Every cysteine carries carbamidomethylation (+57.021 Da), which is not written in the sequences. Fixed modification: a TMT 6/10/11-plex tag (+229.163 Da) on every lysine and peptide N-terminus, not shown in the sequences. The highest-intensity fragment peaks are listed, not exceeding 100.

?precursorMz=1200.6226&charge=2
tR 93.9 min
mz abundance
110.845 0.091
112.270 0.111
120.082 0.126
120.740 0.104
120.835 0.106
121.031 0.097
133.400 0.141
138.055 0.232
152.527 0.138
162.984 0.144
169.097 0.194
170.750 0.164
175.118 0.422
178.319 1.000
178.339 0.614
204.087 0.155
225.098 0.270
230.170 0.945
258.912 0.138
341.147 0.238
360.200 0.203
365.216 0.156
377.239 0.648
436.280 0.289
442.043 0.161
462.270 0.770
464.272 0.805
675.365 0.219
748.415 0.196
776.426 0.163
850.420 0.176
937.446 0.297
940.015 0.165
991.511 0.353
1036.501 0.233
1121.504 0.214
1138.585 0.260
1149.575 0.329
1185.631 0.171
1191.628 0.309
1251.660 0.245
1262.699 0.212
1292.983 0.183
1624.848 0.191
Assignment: FSPNTSQFLLVSSWDTSVR
Match confidence: 99%
Modified residues: only the fixed ones
Molecular formula: C106[13C]4H167N26[15N]O33
Monoisotopic mass: 2399.2324 Da
Error: -0.7 ppm
Share of listed intensity explained: 56%
Cleavages seen: 12 of 18
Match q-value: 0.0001
Protein match: Mitotic checkpoint protein BUB3 (BUB3, O43684)
Protein positions: 22-40
Protein's organism: Homo sapiens
Observed mass: 2399.231 Da
Residues the ladder does not order: P3-N4, S6-Q7, S13-D15, T16-V18
Peak labels: y1 +R (175.118), y4 +TSV (462.270), y7 +SWD (850.420), y8 +S (937.446), y9 +V (1036.501), y10 +L (1149.575), y11 +L (1262.699), y14 +SQF (1624.848), b1 +F (377.239), b2 +S (464.272), b4 +PN (675.365), b5 +T (776.426), b7 +SQ (991.511), b8 +F (1138.585), b9 +L (1251.660), a2 (436.280), precursor-H2O 2+ (1191.628), Imm-F (120.082), tag ion (230.170)

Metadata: Taxonomy: Homo sapiens. The protein sample was treated with trypsin for digestion. The fragmentation method was HCD, and the measurements were made on Orbitrap Fusion Lumos.